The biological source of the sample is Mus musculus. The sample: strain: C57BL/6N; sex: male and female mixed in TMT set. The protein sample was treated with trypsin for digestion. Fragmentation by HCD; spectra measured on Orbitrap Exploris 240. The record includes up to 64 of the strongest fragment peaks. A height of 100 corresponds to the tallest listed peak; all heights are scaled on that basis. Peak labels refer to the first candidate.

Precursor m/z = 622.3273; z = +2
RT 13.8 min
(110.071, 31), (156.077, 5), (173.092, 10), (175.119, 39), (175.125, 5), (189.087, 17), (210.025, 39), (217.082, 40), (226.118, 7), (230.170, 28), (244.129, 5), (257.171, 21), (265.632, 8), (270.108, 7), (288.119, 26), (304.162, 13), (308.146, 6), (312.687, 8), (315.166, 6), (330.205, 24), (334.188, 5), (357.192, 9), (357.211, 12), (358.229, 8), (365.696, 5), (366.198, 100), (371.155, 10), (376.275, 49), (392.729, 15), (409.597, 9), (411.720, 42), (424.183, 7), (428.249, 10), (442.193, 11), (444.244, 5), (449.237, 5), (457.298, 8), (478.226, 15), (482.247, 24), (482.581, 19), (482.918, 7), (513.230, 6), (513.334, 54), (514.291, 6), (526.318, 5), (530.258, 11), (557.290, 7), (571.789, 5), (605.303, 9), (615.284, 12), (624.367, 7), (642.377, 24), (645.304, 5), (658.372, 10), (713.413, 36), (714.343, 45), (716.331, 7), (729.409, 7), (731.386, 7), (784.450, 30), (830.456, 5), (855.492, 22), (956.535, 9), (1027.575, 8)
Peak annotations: 110.071 = imm H, 189.087 = a2, 217.082 = b2, 226.118 = internal ATA-H2O, 230.170 = cleaved tag, 244.129 = internal ATA, 270.108 = b3-H2O, 288.119 = b3, 315.166 = internal ATAA, 371.155 = b4-H2O, 376.275 = y1, 392.729 = y5++, 428.249 = y6++, 442.193 = b5-H2O, 513.230 = b6-H2O, 513.334 = y2, 514.291 = y8++, 624.367 = y3-H2O, 642.377 = y3, 713.413 = y4, 784.450 = y5, 855.492 = y6, 956.535 = y7, 1027.575 = y8
Matches:
  SEATAAAEHK[TMT6plex] (99%)
Elemental formula: C49[13C]4H87N14[15N]O19
Precursor mass error: -0.5 ppm
Matched intensity: 44%
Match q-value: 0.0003
Order not shown by the fragments: S1-E2